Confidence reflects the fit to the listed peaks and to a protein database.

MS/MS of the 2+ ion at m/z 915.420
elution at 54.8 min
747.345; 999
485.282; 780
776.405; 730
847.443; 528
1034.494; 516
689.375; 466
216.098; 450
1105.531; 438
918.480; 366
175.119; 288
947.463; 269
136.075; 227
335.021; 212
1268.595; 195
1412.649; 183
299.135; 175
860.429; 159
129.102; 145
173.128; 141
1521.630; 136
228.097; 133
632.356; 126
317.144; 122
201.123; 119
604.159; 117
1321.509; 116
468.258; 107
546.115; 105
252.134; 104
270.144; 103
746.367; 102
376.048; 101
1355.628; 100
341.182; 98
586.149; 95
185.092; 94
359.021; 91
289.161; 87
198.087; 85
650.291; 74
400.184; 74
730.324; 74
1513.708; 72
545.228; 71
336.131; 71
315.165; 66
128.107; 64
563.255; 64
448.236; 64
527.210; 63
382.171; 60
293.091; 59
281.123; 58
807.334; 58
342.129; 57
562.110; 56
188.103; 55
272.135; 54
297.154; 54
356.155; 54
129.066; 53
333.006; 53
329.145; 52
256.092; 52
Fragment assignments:
175.119,y1 +R
448.236,y3 +LC[Carbamidomethyl]
563.255,y4 +N[Deamidated]
650.291,y5 +S
747.345,y6 +P
860.429,y7 +L
947.463,y8 +S
1034.494,y9 +S
1105.531,y10 +A
1268.595,y11 +Y
1355.628,y12 +S
1412.649,y13 +G
1513.708,y14 +T
216.098,b2 +TN
317.144,b3 +T
730.324,y6-NH3
198.087,b2-H2O
299.135,b3-H2O
400.184,b4-H2O
188.103,a2
173.128,internal SL-CO
185.092,internal PS
201.123,internal SL
136.075,imm. Y
Proposed peptide: TNTTGSYASSLPSN[Deamidated]LC[Carbamidomethyl]R
Certainty: confident
Could also be: n/a
Molecular formula: C74H120N22O30S
Calculated monoisotopic mass: 1828.8261 Da
Cleavages seen: 14 of 16
Order not shown by the fragments: T1-N2, L15-C16

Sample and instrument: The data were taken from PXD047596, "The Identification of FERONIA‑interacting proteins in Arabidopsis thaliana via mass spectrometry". Sample from Arabidopsis thaliana. The protein sample was treated with trypsin for digestion. For these measurements the instrument was Q Exactive HF-X and fragmentation was done by HCD.